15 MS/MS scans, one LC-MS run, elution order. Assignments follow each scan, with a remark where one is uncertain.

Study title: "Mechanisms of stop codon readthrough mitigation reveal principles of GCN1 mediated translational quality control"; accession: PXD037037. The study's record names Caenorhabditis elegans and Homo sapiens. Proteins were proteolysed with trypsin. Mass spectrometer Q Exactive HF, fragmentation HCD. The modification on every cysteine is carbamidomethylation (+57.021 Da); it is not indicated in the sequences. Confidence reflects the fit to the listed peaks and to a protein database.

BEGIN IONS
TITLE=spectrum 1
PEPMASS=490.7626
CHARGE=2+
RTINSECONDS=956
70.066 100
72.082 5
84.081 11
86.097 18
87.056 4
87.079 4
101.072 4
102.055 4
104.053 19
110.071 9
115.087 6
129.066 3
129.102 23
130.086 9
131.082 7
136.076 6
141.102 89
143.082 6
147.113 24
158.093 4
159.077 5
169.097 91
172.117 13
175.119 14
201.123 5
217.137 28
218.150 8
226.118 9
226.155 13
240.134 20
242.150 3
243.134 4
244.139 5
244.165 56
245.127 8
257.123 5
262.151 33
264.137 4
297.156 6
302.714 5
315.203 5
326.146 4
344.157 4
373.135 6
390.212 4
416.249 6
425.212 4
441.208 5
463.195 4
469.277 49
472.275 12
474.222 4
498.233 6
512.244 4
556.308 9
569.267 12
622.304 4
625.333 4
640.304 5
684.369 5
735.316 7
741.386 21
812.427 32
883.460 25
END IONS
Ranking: {"PAAGGASPGAPK": "probable, 90%"}
Identified fragments: 147.113 y1, 244.165 y2, 315.203 y3, 469.277 y5, 556.308 y6, 684.369 y8, 741.386 y9, 812.427 y10, 883.460 y11, 169.097 b2, 240.134 b3, 297.156 b4, 425.212 b6, 512.244 b7, 129.102 y1-H2O, 130.086 y1-NH3, 226.155 y2-H2O, 141.102 a2, 101.072 internal-AG-CO, 115.087 internal-AA-CO, 129.066 internal-AG, 131.082 internal-AS-CO, 143.082 internal-AA, 159.077 internal-AS, 226.118 internal-PGA, 257.123 internal-AAGG, 70.066 immonium P, 84.081 immonium K-NH3

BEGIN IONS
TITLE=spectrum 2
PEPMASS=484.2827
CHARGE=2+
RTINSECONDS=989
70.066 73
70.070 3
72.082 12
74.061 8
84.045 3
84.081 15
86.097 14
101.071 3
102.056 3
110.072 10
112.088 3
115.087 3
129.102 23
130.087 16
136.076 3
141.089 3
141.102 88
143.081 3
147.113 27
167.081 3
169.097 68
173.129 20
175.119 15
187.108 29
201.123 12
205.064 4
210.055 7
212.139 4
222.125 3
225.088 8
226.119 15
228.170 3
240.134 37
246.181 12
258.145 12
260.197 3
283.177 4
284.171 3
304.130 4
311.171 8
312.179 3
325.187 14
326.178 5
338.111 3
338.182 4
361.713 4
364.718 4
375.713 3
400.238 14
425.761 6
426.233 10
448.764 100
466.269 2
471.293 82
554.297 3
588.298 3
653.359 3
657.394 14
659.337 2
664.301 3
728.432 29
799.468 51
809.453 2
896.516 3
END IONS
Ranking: {"APAAPKTPSK": "favoured, 70%"}
Identified fragments: 147.113 y1, 657.394 y6, 728.432 y7, 364.718 y7(2+), 799.468 y8, 400.238 y8(2+), 896.516 y9, 448.764 y9(2+), 169.097 b2, 240.134 b3, 311.171 b4, 129.102 y1-H2O, 130.087 y1-NH3, 222.125 b3-H2O, 141.102 a2, 212.139 a3, 283.177 a4, 115.087 internal-AA-CO, 143.081 internal-AA, 70.066 immonium P, 74.061 immonium T, 84.081 immonium K-NH3

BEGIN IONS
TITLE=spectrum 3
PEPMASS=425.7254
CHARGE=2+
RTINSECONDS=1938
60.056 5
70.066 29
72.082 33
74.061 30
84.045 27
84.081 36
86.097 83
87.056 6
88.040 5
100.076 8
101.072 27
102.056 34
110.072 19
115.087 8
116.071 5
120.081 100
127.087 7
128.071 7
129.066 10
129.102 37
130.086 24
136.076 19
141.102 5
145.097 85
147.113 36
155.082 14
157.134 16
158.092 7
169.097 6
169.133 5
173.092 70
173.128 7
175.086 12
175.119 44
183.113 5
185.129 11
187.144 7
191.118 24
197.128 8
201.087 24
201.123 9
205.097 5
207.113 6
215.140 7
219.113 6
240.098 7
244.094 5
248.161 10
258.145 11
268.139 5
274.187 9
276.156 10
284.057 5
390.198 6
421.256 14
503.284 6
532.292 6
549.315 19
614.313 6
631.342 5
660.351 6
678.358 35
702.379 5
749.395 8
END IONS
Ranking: unidentified

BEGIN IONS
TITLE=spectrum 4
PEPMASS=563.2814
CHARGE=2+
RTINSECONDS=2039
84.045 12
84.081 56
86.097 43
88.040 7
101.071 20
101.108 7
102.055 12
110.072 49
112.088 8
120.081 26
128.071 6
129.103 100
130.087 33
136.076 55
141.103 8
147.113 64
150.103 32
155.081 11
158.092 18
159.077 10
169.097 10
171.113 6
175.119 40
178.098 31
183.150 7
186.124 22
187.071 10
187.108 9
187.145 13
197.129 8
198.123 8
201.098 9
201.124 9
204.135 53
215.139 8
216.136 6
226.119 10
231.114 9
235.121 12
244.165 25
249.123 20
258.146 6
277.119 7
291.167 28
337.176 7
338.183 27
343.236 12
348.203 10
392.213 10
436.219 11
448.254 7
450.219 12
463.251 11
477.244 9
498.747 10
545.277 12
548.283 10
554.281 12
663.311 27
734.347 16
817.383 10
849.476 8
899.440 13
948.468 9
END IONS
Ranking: {"EARFETTSGK": "probable, 85%"}
Identified fragments: 147.113 y1, 204.135 y2, 291.167 y3, 392.213 y4, 734.347 b6, 129.103 y1-H2O, 130.087 y1-NH3, 186.124 y2-H2O, 187.108 y2-NH3, 817.383 b7-H2O, 102.055 a1, 554.281 parent-H2O(2+), 84.045 immonium E-H2O, 84.081 immonium K-NH3, 101.108 immonium K, 112.088 immonium R-NH3, 120.081 immonium F

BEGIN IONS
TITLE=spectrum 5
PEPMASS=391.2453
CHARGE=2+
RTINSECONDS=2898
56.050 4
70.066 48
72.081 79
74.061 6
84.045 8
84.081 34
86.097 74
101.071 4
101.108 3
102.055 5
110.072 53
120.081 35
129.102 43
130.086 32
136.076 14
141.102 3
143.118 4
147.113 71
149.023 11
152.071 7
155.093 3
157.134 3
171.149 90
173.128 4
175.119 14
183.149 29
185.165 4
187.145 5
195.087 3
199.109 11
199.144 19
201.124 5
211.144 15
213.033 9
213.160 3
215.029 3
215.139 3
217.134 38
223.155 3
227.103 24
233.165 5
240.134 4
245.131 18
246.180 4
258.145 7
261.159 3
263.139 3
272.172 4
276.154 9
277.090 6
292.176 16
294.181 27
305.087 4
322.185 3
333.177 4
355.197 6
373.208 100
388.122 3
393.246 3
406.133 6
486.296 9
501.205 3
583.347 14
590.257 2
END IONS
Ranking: {"VVPLPEK": "favoured, 80%"}
Identified fragments: 147.113 y1, 276.154 y2, 373.208 y3, 486.296 y4, 583.347 y5, 292.176 y5(2+), 199.144 b2, 129.102 y1-H2O, 130.086 y1-NH3, 258.145 y2-H2O, 355.197 y3-H2O, 171.149 a2, 183.149 internal-PL-CO, 199.109 internal-PE-CO, 211.144 internal-PL, 227.103 internal-PE, 70.066 immonium P, 72.081 immonium V, 84.045 immonium E-H2O, 84.081 immonium K-NH3, 86.097 immonium L/I, 101.108 immonium K, 102.055 immonium E

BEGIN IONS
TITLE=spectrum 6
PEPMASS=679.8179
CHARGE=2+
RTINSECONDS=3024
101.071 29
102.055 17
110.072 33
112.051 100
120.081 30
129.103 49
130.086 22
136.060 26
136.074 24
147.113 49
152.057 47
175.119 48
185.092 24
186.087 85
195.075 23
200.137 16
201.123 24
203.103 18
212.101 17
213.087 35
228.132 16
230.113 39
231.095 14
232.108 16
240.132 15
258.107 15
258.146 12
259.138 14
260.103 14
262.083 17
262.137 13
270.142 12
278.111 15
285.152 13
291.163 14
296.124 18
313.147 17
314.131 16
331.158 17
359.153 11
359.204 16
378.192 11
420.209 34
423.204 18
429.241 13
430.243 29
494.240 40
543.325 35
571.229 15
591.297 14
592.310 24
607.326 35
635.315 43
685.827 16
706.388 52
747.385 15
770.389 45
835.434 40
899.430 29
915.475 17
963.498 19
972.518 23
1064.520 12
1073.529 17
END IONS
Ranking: {"ETTQEYLATM[+15.9949]R": "secure, 98%"}
Identified fragments: 175.119 y1, 423.204 y3, 494.240 y4, 607.326 y5, 770.389 y6, 899.430 y7, 231.095 b2, 359.204 y3-CH4SO, 430.243 y4-CH4SO, 543.325 y5-CH4SO, 706.388 y6-CH4SO, 835.434 y7-CH4SO, 963.498 y8-CH4SO, 213.087 b2-H2O, 314.131 b3-H2O, 571.229 b5-H2O, 102.055 a1, 203.103 a2, 101.071 immonium Q, 136.074 immonium Y

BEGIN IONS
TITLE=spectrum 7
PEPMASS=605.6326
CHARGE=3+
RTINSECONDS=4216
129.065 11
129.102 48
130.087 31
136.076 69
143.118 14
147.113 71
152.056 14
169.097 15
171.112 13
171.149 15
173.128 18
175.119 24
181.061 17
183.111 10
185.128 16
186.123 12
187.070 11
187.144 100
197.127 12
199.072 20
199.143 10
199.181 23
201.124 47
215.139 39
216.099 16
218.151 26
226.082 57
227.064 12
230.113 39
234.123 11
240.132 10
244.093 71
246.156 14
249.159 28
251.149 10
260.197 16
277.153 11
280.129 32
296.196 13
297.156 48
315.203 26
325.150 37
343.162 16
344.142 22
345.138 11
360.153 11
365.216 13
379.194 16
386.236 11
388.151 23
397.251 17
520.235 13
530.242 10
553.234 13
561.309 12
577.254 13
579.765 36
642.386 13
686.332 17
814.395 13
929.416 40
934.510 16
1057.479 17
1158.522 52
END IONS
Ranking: no confident match

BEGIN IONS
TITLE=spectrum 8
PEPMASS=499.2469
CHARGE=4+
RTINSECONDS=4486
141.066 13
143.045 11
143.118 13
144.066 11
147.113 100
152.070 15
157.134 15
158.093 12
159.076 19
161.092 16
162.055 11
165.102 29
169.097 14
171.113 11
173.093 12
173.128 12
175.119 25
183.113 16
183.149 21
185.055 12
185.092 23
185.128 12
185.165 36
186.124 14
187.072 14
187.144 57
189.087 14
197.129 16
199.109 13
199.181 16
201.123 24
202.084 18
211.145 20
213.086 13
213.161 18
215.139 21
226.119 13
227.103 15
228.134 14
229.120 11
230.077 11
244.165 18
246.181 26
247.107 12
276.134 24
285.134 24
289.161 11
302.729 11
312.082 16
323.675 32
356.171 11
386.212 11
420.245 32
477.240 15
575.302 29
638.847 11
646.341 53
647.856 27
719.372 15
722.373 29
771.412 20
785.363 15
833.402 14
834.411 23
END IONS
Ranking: {"NDDAFHPLLHSTPESSVK": "probable, 90%"}
Identified fragments: 147.113 y1, 246.181 y2, 420.245 y4, 646.341 y6, 323.675 y6(2+), 647.856 y12(2+), 230.077 b2, 477.240 y9-H2O(2+), 638.847 y12-H2O(2+), 202.084 a2, 356.171 internal-AFH

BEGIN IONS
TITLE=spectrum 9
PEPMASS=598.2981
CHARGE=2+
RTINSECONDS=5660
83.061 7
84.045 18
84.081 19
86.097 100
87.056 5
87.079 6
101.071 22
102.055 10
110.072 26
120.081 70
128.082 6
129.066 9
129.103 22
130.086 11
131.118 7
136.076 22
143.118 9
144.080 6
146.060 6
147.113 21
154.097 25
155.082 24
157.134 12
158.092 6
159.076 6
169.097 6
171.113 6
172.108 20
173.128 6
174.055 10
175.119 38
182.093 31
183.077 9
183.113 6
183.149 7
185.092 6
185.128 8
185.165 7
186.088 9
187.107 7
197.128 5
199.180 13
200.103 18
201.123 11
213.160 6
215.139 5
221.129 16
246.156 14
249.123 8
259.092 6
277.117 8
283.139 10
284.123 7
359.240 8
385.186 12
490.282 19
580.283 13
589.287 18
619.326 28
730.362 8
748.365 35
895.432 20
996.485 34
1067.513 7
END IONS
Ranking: unknown

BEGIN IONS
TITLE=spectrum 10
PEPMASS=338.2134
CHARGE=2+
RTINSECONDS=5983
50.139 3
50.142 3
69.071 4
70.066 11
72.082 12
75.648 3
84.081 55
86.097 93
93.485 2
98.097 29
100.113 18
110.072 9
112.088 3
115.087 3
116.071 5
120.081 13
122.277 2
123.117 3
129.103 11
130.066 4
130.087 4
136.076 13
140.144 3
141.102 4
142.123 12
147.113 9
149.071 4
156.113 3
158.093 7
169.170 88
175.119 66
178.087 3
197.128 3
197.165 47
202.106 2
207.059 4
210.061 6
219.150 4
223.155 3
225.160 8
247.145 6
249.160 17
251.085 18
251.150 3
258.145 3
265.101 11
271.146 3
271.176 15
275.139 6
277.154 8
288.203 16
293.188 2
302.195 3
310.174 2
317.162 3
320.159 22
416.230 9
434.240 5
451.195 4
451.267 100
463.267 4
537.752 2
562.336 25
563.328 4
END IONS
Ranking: unidentified

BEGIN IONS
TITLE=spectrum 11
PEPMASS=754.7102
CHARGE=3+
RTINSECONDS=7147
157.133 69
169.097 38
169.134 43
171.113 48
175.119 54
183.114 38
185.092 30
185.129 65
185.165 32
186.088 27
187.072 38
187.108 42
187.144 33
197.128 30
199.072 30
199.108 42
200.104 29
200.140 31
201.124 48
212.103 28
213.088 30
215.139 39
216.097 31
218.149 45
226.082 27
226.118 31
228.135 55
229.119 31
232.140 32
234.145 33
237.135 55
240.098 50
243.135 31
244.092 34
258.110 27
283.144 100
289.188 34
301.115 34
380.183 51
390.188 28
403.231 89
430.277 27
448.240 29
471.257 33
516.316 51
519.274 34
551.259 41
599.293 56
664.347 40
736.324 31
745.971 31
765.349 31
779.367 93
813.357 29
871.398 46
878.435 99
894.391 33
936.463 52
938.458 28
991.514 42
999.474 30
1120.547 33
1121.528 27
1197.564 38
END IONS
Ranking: unassigned

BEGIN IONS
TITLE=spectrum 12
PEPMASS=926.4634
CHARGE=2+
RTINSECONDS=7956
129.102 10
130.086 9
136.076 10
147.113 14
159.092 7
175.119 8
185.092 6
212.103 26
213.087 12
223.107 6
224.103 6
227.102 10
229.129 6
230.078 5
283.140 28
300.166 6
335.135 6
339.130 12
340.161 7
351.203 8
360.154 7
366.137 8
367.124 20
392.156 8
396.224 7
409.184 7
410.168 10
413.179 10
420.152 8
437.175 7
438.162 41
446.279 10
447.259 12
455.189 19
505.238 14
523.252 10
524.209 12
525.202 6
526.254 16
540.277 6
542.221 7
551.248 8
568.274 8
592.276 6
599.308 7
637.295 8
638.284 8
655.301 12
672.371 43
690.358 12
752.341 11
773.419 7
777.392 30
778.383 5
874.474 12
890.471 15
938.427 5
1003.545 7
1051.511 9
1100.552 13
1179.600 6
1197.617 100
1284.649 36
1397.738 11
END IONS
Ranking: none found

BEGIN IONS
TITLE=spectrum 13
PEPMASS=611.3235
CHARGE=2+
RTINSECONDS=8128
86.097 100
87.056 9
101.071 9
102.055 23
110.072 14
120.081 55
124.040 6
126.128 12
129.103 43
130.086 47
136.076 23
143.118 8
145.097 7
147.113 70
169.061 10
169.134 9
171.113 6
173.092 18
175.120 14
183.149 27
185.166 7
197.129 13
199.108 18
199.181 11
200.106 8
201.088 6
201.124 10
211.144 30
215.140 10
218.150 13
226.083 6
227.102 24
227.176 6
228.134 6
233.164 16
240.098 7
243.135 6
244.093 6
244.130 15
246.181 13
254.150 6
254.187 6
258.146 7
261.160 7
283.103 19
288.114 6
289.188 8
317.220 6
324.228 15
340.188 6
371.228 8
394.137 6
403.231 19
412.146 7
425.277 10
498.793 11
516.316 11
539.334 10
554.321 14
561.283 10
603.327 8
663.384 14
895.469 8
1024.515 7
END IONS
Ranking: no peptide assigned

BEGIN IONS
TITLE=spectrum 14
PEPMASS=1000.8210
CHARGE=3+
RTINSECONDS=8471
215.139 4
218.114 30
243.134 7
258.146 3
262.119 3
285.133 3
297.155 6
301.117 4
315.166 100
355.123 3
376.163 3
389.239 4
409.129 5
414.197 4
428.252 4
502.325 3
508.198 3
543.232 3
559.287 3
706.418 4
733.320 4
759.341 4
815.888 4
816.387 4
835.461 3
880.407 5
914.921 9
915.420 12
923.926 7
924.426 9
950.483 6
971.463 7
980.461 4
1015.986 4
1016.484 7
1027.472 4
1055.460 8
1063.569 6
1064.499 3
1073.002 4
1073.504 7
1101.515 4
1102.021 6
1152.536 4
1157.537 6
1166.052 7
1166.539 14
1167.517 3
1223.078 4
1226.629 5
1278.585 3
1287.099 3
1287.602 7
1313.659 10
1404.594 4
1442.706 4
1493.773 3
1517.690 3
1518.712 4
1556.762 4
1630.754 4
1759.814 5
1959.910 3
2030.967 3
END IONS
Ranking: no reliable match

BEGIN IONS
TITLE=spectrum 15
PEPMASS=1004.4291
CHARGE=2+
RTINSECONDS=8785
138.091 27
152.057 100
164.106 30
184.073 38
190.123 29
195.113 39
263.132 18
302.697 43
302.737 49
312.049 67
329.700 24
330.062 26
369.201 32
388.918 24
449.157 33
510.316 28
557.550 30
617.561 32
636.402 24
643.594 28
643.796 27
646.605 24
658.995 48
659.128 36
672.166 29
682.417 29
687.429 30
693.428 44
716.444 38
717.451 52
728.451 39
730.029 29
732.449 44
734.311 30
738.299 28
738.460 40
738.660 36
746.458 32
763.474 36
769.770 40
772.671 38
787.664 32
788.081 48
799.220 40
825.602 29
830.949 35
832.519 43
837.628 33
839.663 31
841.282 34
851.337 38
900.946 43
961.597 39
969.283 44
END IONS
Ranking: {"KEDMFKDNFDEMDTSR": "uncertain, 60%"}
Identified fragments: 738.299 y6